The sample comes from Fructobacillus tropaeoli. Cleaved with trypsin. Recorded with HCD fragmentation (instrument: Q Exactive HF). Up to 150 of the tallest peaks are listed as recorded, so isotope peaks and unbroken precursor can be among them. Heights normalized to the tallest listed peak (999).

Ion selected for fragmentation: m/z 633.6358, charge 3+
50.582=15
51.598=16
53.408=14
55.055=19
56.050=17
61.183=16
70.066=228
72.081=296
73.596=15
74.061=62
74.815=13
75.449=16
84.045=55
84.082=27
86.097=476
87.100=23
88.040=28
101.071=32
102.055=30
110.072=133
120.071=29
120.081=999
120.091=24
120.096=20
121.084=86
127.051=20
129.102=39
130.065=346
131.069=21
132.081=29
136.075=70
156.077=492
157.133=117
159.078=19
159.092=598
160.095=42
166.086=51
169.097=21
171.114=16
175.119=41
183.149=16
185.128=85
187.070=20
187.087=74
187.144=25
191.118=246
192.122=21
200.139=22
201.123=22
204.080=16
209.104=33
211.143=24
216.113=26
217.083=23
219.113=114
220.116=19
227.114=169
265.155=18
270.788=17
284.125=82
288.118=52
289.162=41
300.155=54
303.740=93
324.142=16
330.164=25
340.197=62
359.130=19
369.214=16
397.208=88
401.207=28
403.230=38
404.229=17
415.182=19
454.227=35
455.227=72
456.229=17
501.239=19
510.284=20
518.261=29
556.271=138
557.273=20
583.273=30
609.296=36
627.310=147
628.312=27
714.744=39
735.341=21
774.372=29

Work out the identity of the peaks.
156.077: y1 | 227.114: y2 | 340.197: y3 | 455.227: y4 | 556.271: y5 | 627.310: y6 | 774.372: y7 | 211.143: b2 | 397.208: b4 | 510.284: b5 | 209.104: y2-H2O | 219.113: y4-H2O^2 | 609.296: y6-H2O | 183.149: a2 | 369.214: a4 | 157.133: internal-LA-CO | 169.097: internal-PA | 171.114: internal-LG | 185.128: internal-LA | 187.070: internal-AD | 217.083: internal-TD | 284.125: internal-PAD | 288.118: internal-ATD | 300.155: internal-ADL | 330.164: internal-TDL | 415.182: internal-DLGE | 454.227: internal-PADLG | 583.273: internal-PADLGE | 70.066: immonium P | 74.061: immonium T | 84.045: immonium E-H2O | 86.097: immonium L/I | 88.040: immonium D | 102.055: immonium E | 110.072: immonium H | 120.081: immonium F | 159.092: immonium W | 87.100: immonium L/I+i | 121.084: immonium F+i | 160.095: immonium W+i | 456.229: y4+i | 557.273: y5+i | 628.312: y6+i

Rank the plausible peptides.
LPADLGEDGWAFATDLAH - 0.99